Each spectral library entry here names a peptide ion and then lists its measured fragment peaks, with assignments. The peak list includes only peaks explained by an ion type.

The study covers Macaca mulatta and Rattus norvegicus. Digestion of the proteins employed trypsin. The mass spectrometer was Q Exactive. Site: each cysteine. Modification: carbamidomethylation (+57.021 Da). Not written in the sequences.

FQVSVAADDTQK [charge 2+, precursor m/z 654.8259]
m=101.07;h=4 (imm(Q)), m=120.08;h=100 (imm(F)), m=129.10;h=22 (y1-H2O), m=130.09;h=6 (y1-NH3), m=147.11;h=6 (y1)
m=258.14;h=4 (y2-NH3), m=259.11;h=16 (b2-NH3), m=276.13;h=77 (b2), m=375.20;h=4 (b3), m=376.22;h=17 (y3)
m=491.24;h=6 (y4), m=606.27;h=5 (y5), m=677.31;h=16 (y6), m=748.35;h=29 (y7), m=847.40;h=6 (y8)
m=934.45;h=28 (y9), m=1033.51;h=35 (y10), m=1034.49;h=6 (b10)
Certainty: 0.99